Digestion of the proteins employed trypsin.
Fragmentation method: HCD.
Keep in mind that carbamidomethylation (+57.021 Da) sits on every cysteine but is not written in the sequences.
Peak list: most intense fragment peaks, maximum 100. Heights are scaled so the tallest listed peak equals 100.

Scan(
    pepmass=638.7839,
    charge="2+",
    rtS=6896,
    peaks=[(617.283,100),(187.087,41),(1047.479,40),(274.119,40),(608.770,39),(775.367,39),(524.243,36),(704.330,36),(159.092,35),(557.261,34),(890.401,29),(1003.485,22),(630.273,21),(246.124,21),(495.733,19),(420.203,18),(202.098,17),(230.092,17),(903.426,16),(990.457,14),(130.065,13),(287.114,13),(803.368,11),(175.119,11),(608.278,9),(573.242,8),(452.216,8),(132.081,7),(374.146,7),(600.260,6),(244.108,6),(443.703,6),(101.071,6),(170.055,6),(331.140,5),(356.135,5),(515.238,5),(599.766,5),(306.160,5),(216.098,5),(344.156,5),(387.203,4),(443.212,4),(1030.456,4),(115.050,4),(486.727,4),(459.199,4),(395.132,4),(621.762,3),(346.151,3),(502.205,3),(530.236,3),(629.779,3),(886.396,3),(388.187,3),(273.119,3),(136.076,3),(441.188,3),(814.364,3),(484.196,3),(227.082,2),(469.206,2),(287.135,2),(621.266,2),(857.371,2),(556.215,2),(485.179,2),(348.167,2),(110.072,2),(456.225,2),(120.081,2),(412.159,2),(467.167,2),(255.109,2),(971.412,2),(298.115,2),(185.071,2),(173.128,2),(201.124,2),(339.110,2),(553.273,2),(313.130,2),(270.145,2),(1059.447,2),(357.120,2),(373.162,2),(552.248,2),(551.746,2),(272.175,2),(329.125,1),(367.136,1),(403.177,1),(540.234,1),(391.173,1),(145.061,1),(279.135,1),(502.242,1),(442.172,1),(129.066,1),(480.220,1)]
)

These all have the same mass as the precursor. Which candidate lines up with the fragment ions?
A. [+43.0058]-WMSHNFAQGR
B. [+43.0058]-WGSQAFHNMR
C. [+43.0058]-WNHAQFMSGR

Pick B, [+43.0058]-WGSQAFHNMR. Matches among the b and y ions: 5 for A, 20 for B and 4 for C.

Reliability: near certain, 99%
Ion assignments:
- imm. Q, 101.071
- imm. H, 110.072
- imm. F, 120.081
- int GS, 145.061
- imm. W, 159.092
- y1, 175.119
- a1, 202.098
- int SQ, 216.098
- b1, 230.092
- int GSQ-18, 255.109
- int GSQ, 273.119
- b2, 287.114
- int SQA, 287.135
- y2, 306.160
- y5-17^2, 344.156
- a3, 346.151
- b3-18, 356.135
- b3, 374.146
- y6^2, 388.187
- y3-17, 403.177
- y3, 420.203
- y7-17^2, 443.703
- y7^2, 452.216
- b4-18, 484.196
- b4-17, 485.179
- y8-18^2, 486.727
- y8^2, 495.733
- b4, 502.205
- y9-18^2, 515.238
- y9^2, 524.243
- y4-17, 540.234
- b5-17, 556.215
- y4, 557.261
- b5, 573.242
- precursor-18^2, 629.779
- precursor-17^2, 630.273
- y5, 704.330
- y6, 775.367
- b7, 857.371
- y7-17, 886.396
- y7, 903.426
- b8, 971.412
- y8, 990.457
- y9-17, 1030.456
- y9, 1047.479